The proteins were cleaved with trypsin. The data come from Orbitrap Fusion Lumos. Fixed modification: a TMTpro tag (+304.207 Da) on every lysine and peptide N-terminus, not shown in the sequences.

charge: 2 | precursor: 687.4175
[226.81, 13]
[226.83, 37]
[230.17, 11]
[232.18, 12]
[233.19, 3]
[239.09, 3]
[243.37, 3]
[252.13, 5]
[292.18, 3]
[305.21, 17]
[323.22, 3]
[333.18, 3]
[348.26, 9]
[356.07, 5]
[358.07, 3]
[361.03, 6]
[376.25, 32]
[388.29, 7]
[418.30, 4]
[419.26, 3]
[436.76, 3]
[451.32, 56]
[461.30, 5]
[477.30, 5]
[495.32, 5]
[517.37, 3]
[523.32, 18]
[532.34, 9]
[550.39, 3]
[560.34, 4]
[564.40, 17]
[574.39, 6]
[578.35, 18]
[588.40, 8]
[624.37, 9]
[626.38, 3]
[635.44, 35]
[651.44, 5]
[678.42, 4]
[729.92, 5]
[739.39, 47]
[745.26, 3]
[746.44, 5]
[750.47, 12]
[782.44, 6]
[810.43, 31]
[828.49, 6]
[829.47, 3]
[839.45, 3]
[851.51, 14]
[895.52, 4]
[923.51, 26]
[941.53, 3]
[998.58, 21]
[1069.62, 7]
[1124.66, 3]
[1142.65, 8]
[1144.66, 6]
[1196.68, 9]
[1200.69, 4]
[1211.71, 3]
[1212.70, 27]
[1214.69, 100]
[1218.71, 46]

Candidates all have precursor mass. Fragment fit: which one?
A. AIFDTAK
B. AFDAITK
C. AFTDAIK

(C)
Matches (b and y ions) = 4 for A, 6 for B and 12 for C.

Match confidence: 99%
Peak assignments: tag ion = 305.21, a(1) = 348.26, b(1) = 376.25, y(1) = 451.32, a(2) = 495.32, b(2) = 523.32, y(2) = 564.40, b(3) = 624.37, y(3) = 635.44, prec-H2O++ = 678.42, b(4) = 739.39, y(4) = 750.47, a(5) = 782.44, b(5) = 810.43, y(5) = 851.51, a(6) = 895.52, b(6) = 923.51, y(6) = 998.58